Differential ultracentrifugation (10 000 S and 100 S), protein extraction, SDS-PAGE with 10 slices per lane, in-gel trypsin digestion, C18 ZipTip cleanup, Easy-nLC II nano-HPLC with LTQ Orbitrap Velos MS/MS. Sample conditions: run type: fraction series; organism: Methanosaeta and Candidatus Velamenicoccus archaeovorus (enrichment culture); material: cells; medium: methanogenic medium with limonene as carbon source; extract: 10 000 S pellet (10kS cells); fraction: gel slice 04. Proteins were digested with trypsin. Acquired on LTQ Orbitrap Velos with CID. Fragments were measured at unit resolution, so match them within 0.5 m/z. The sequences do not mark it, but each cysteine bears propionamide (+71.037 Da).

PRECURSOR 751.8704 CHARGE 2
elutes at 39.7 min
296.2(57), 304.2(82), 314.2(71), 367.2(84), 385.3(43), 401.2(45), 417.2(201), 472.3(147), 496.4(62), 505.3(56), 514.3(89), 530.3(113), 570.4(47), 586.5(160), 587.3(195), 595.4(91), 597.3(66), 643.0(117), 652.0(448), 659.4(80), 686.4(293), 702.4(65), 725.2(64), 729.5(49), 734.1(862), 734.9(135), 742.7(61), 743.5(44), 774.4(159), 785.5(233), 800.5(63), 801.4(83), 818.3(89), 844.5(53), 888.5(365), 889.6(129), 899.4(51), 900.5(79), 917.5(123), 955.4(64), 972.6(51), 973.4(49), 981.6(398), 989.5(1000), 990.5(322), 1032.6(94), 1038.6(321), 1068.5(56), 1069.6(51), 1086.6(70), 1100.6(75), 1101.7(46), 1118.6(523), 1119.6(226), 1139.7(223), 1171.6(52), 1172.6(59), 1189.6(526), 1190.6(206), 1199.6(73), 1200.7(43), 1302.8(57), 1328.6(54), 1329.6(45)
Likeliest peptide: EAIAETNDELLER, 99%
Chemical formula: C62H103N17O26
Monoisotopic mass: 1501.7260 Da
Observed mass: 1501.726 Da
Peak identities: 304.2 = y(2); 417.2 = y(3); 530.3 = y(4); 659.4 = y(5); 774.4 = y(6); 888.5 = y(7); 989.5 = y(8); 1118.6 = y(9); 1189.6 = y(10); 595.4 = y(10) 2+; 1302.8 = y(11); 652.0 = y(11) 2+; 314.2 = b(3); 385.3 = b(4); 514.3 = b(5); 729.5 = b(7); 844.5 = b(8); 973.4 = b(9); 1086.6 = b(10); 1199.6 = b(11); 1328.6 = b(12); 972.6 = y(8)-NH3; 1100.6 = y(9)-H2O; 1172.6 = y(10)-NH3; 586.5 = y(10)-H2O 2+; 643.0 = y(11)-H2O 2+; 296.2 = b(3)-H2O; 367.2 = b(4)-H2O; 496.4 = b(5)-H2O; 597.3 = b(6)-H2O; 955.4 = b(9)-H2O; 1068.5 = b(10)-H2O; 587.3 = a(6); 889.6 = y(7) 13C; 990.5 = y(8) 13C; 1101.7 = y(9)-H2O 13C; 1119.6 = y(9) 13C; 1190.6 = y(10) 13C; 1200.7 = b(11) 13C; 1329.6 = b(12) 13C